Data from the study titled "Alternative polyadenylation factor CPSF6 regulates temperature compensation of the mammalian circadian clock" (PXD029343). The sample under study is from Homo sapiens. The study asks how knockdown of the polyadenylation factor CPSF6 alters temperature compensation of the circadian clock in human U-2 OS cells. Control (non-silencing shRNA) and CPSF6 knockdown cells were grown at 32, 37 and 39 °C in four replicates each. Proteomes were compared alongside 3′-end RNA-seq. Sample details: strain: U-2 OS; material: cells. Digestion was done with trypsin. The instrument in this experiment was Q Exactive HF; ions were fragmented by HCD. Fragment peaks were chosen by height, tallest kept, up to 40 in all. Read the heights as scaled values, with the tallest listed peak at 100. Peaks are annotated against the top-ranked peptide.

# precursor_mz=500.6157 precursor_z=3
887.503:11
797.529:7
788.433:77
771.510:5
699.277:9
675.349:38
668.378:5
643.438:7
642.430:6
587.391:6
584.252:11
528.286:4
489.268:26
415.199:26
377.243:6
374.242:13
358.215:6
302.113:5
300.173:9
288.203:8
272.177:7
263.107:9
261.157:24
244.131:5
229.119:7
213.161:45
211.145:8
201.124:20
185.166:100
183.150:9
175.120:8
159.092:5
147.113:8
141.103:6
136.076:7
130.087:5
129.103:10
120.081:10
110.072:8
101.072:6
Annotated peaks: y1 175.120; y2 288.203; imm(Q) 101.072
Likeliest peptide: LQGLPIVAGTM(+15.99)DIR
Estimated confidence: weak
Measured neutral mass: 1498.825 Da
Probable second peptide in the scan: LVLWDINK (2+, m/z 500.80): y1 147.113; b2 213.161; y2 261.157; y3 374.242; y4 489.268; y5 675.349; y6 788.433; y7 887.503